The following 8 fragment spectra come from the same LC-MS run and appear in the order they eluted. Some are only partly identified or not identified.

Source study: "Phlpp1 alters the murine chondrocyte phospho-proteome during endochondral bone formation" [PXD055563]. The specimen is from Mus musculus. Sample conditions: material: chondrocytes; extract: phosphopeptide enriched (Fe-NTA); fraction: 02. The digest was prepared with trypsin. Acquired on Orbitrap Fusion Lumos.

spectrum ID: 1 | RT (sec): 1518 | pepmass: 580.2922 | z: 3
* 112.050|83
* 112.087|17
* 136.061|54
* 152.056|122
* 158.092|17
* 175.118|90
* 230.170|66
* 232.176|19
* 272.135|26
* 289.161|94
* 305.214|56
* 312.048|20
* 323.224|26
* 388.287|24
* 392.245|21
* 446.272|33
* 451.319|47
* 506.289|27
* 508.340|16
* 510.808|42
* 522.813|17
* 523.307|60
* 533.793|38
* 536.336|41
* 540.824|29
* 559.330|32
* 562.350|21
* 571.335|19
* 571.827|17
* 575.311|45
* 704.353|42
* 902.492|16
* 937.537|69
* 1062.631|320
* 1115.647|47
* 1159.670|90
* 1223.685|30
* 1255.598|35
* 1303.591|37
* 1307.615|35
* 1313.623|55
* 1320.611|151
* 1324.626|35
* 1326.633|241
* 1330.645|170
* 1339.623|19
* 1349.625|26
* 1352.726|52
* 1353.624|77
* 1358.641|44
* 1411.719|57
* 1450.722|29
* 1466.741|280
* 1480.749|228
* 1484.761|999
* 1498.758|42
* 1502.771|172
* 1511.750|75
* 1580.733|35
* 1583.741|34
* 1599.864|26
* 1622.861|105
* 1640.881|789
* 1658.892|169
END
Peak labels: 175.118 y1, 289.161 y2, 937.537 y5, 533.793 y6++, 392.245 b1, 506.289 b2, 158.092 y1-NH3, 272.135 y2-NH3, 575.311 b3-H3PO4, 704.353 b4-H3PO4, 1223.685 b6-H3PO4, 1352.726 b7-H3PO4, 112.087 Imm-R-NH3, 305.214 intact tag
Top hit: (tmtpro)-SNS(ph)ESK(tmtpro)ENR (90%)

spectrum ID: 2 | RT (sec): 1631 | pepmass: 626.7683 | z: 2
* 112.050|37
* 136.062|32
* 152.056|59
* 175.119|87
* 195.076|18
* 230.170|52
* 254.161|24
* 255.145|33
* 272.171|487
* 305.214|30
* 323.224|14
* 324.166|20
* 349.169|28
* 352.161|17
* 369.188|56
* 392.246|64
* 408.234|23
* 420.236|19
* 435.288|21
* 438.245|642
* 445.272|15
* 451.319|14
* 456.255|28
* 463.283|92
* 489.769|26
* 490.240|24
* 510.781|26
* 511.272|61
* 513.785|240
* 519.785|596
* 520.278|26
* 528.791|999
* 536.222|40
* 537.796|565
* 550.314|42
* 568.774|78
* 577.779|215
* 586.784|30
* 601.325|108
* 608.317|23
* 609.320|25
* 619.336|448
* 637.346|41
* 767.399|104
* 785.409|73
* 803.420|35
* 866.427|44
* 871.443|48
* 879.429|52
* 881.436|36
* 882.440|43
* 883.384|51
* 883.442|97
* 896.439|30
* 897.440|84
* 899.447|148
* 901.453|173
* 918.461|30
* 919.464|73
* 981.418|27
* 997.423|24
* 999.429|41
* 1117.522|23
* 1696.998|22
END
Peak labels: 175.119 y1, 272.171 y2, 536.222 y4, 392.246 b1, 463.283 b2, 550.314 b3, 254.161 y2-H2O, 255.145 y2-NH3, 438.245 y4-H3PO4, 445.272 b2-H2O, 619.336 b4-H3PO4, 883.384 b6-H3PO4, 435.288 a2, 577.779 parent-H3PO4++, 305.214 intact tag
Top hit: (tmtpro)-SASS(ph)PS(ph)PR (99%)

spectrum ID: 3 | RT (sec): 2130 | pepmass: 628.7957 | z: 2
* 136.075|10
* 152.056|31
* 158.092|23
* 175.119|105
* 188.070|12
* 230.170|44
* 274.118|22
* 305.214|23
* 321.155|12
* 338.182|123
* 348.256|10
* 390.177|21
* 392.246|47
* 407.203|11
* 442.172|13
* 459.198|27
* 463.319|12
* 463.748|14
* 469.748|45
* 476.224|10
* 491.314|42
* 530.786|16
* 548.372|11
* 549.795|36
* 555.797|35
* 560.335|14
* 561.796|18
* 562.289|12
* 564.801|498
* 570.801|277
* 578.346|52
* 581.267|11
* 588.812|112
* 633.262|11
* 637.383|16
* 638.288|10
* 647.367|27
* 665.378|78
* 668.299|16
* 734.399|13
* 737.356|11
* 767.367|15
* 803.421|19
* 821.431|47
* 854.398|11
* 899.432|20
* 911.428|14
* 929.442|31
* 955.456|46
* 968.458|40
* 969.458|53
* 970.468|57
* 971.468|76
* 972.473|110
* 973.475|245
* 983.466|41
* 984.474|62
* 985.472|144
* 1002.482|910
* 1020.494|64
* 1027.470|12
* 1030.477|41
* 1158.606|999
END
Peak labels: 175.119 y1, 338.182 y2, 392.246 b1, 491.314 b2, 578.346 b3, 665.378 b4, 158.092 y1-NH3, 321.155 y2-NH3, 407.203 y3-H3PO4, 581.267 y5-H3PO4, 668.299 y6-H3PO4, 767.367 y7-H3PO4, 560.335 b3-H2O, 647.367 b4-H2O, 734.399 b5-H2O, 821.431 b6-H3PO4, 463.319 a2, 637.383 a4, 136.075 Imm-Y, 305.214 intact tag
Top hit: (tmtpro)-SVSSSS(ph)YR (75%); alternatively (tmtpro)-SVSSS(ph)SYR (10%)
The fragments leave the site open.

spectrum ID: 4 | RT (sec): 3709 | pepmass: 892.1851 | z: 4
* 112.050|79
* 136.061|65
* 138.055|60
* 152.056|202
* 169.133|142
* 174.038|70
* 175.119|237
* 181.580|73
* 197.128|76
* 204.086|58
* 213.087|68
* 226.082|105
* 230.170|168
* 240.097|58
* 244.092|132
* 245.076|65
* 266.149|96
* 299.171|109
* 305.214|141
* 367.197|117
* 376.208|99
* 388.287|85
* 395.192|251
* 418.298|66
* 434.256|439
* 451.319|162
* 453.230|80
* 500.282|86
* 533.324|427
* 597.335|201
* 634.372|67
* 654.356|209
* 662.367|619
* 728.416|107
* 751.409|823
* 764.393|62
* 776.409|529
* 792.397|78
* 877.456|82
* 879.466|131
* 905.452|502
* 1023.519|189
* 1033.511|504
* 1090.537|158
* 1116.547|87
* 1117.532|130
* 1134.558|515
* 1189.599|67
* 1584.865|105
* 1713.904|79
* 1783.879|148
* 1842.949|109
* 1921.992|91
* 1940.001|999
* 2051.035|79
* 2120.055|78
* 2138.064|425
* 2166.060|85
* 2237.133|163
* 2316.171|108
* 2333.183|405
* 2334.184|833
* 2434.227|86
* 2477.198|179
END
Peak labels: 175.119 y1, 500.282 y4, 597.335 y5, 299.171 y5++, 654.356 y6, 751.409 y7, 376.208 y7++, 879.466 y8, 1023.519 y10, 728.416 y11++, 1584.865 y12, 1713.904 y13, 1842.949 y14, 1940.001 y15, 434.256 b1, 533.324 b2, 662.367 b3, 776.409 b4, 905.452 b5, 1033.511 b6, 1134.558 b7, 1921.992 y15-H2O, 2051.035 y16-H2O, 2138.064 y17-H3PO4, 2237.133 y18-H3PO4, 2334.184 y19-H3PO4, 1116.547 b7-H2O, 1117.532 b7-NH3, 634.372 a3, 877.456 a5, 169.133 PV-CO internal, 197.128 PV internal, 226.082 EN-H2O internal, 244.092 EN internal, 305.214 intact tag
Top hit: (tmtpro)-EVENEQTPVS(ph)EPEEEK(tmtpro)GSQPGPPVER (99%)

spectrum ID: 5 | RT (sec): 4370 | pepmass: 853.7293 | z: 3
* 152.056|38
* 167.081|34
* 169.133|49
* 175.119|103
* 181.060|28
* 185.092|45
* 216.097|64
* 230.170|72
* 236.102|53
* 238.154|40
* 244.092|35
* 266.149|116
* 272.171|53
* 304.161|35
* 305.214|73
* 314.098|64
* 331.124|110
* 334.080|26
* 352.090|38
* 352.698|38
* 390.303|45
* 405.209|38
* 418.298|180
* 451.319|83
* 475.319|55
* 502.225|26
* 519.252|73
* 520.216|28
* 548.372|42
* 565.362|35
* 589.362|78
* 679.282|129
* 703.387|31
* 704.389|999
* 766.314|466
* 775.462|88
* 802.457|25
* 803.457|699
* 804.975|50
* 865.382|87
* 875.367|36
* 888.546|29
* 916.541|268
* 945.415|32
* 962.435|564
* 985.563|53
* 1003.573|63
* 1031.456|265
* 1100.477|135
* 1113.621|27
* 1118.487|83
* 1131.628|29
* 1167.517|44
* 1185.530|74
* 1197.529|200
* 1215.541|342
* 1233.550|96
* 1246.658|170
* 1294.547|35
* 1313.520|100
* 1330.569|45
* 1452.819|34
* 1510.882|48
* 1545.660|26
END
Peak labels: 175.119 y1, 304.161 y2, 405.209 y3, 519.252 y4, 679.282 y5, 766.314 y6, 865.382 y7, 962.435 y8, 1313.520 y11, 418.298 b1, 475.319 b2, 589.362 b3, 704.389 b4, 803.457 b5, 916.541 b6, 1003.573 b7, 1131.628 b8, 1246.658 b9, 502.225 y4-NH3, 945.415 y8-NH3, 1031.456 y9-H3PO4, 1118.487 y10-H3PO4, 1215.541 y11-H3PO4, 1330.569 y12-H3PO4, 1545.660 y14-H3PO4, 985.563 b7-H2O, 1113.621 b8-H2O, 390.303 a1, 775.462 a5, 888.546 a6, 167.081 PS-H2O internal, 185.092 PS internal, 216.097 SQ internal, 244.092 QD internal, 331.124 SQD internal, 334.080 PSS(ph)-H2O internal, 352.090 PSS(ph) internal, 305.214 intact tag
Top hit: (tmtpro)-LGNDVISQDPSS(ph)PVSC(cam)NTER (98%)

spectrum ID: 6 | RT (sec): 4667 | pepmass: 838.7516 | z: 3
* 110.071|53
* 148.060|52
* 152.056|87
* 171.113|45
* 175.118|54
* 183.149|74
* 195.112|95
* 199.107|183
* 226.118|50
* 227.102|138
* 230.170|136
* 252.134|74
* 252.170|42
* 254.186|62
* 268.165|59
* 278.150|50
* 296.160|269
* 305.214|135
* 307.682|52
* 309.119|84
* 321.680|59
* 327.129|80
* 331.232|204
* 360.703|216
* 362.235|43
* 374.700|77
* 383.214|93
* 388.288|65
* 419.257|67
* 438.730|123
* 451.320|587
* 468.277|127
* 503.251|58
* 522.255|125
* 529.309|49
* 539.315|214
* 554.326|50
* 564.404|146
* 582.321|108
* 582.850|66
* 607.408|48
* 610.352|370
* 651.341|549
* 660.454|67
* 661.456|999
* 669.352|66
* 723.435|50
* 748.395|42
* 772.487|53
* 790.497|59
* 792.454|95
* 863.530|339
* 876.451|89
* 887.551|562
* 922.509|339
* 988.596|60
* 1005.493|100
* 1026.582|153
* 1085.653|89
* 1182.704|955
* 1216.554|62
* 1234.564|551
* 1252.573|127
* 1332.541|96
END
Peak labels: 451.320 y1, 564.404 y2, 661.456 y3, 331.232 y3++, 790.497 y4, 887.551 y5, 988.596 y6, 1085.653 y7, 1182.704 y8, 362.235 b1, 419.257 b2, 582.321 b3, 1332.541 b10, 772.487 y4-H2O, 582.850 y8-H2O++, 651.341 b4-H3PO4, 748.395 b5-H3PO4, 876.451 b6-H3PO4, 1005.493 b7-H3PO4, 1234.564 b10-H3PO4, 554.326 a3, 171.113 PT-CO internal, 195.112 PP internal, 199.107 PT internal, 226.118 PQ internal, 227.102 PE internal, 278.150 PPT-H2O internal, 296.160 PPT internal, 327.129 GGDP internal, 522.255 PPTPE internal, 305.214 intact tag
Top hit: (tmtpro)-GGYS(ph)PQEGGDPPTPEPLK(tmtpro) (99%)

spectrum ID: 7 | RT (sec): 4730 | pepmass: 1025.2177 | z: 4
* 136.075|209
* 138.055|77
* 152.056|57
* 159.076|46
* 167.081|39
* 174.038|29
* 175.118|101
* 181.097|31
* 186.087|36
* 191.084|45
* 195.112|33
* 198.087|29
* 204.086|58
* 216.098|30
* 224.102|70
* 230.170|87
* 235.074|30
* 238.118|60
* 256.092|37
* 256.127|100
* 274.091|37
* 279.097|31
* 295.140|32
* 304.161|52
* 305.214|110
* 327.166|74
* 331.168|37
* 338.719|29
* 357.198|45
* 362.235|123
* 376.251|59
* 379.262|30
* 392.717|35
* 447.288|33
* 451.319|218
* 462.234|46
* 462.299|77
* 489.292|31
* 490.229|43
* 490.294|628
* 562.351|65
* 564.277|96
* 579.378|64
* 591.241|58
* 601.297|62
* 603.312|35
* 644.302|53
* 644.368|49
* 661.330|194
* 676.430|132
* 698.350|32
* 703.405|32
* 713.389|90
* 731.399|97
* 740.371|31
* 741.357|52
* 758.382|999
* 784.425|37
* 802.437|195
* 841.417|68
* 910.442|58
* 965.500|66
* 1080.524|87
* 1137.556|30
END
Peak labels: 175.118 y1, 304.161 y2, 564.277 y4, 661.330 y5, 331.168 y5++, 758.382 y6, 362.235 b1, 490.294 b2, 644.368 b4, 731.399 b5, 802.437 b6, 965.500 b7, 1080.524 b8, 1137.556 b9, 644.302 y5-NH3, 740.371 y6-H2O, 741.357 y6-NH3, 841.417 y7-H3PO4, 713.389 b5-H2O, 784.425 b6-H2O, 462.299 a2, 703.405 a5, 159.076 SA internal, 186.087 GQ internal, 195.112 PP internal, 198.087 SQ-H2O internal, 216.098 SQ internal, 235.074 SM(ox) internal, 238.118 PSA-H2O internal, 256.127 PSA internal, 279.097 YD internal, 327.166 PSAA internal, 490.229 PSAAY internal, 591.241 PGSAYD internal, 603.312 PSAAYL internal, 136.075 Imm-Y, 305.214 intact tag
Top hit: (tmtpro)-GQPGSAYDGTGQPSAAYLSM(ox)SQGAVANANST(ph)PPPYER (65%); alternatively (tmtpro)-GQPGSAYDGTGQPSAAYLSM(ox)SQGAVANANS(ph)TPPPYER (10%)
The fragments leave the site open.

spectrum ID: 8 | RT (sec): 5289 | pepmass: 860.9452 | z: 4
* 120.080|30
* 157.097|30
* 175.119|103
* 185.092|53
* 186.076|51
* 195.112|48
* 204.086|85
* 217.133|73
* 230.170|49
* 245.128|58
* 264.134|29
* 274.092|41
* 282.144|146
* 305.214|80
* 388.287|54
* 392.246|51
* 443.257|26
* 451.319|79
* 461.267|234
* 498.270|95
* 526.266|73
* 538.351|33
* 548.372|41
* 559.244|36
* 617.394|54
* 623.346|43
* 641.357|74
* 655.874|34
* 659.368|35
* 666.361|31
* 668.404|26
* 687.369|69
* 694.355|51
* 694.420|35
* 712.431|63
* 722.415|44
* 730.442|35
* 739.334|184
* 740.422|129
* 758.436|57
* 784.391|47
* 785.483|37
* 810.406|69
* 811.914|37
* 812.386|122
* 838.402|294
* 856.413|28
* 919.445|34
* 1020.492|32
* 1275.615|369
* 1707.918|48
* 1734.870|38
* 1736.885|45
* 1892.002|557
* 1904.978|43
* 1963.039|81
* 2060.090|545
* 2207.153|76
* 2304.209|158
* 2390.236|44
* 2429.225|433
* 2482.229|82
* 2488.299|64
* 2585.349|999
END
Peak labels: 175.119 y1, 919.445 y8, 1020.492 y9, 1275.615 y12, 1707.918 y13, 1892.002 y15, 1963.039 y16, 2060.090 y17, 687.369 y17+++, 2207.153 y18, 2304.209 y19, 2488.299 y21, 2585.349 y22, 392.246 b1, 559.244 b2, 856.413 b5, 461.267 b2-H3PO4, 659.368 b4-H3PO4, 739.334 b4-H2O, 758.436 b5-H3PO4, 838.402 b5-H2O, 157.097 PS-CO internal, 185.092 PS internal, 195.112 PP internal, 217.133 PF-CO internal, 245.128 PF internal, 264.134 PPS-H2O internal, 282.144 PPS internal, 526.266 PPSPF internal, 617.394 PSK(tmtpro) internal, 785.483 PAPSK(tmtpro) internal, 120.080 Imm-F, 305.214 intact tag
Top hit: (tmtpro)-SS(ph)PTVPPSPFPAPSK(tmtpro)PSATSATQELDR (98%)